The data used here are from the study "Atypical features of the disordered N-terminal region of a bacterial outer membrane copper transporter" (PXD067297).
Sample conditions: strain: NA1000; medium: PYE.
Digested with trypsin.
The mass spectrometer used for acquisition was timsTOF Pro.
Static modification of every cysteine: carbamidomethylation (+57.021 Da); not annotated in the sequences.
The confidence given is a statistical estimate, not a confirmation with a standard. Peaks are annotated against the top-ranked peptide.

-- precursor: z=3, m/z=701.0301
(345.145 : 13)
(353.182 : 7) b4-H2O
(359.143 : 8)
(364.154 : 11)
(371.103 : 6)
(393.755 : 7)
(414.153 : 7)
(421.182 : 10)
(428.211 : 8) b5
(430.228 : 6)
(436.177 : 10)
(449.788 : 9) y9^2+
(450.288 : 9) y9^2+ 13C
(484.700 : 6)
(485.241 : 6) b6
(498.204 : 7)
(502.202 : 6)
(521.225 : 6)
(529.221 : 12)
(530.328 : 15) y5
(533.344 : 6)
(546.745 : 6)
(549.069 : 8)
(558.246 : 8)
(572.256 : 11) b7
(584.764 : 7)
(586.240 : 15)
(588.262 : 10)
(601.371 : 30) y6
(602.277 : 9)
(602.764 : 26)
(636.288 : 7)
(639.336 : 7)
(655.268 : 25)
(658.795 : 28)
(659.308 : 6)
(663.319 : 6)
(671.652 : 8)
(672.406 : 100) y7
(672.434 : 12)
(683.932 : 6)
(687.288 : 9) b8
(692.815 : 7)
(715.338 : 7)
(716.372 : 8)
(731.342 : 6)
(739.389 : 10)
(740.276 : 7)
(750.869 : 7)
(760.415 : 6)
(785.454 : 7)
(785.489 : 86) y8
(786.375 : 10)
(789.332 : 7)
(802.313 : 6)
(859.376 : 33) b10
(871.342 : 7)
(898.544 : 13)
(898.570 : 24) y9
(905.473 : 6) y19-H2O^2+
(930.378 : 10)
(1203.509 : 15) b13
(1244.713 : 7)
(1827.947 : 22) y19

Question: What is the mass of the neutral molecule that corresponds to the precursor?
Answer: It is 2100.068 Da, since (m/z − 1.00728) × 3 gives that value.

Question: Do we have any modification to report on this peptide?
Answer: No modifications to list.

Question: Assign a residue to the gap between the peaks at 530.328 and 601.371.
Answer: Spacing 71.043 -> alanine (A), residue mass 71.037.

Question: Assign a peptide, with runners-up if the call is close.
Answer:
1) VSSPGGSDTASEQILAALQAAK (confident)

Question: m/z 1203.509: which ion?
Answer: That's b13 at m/z 1203.509, in other words the first 13 residues (VSSPGGSDTASEQ), charge 1+.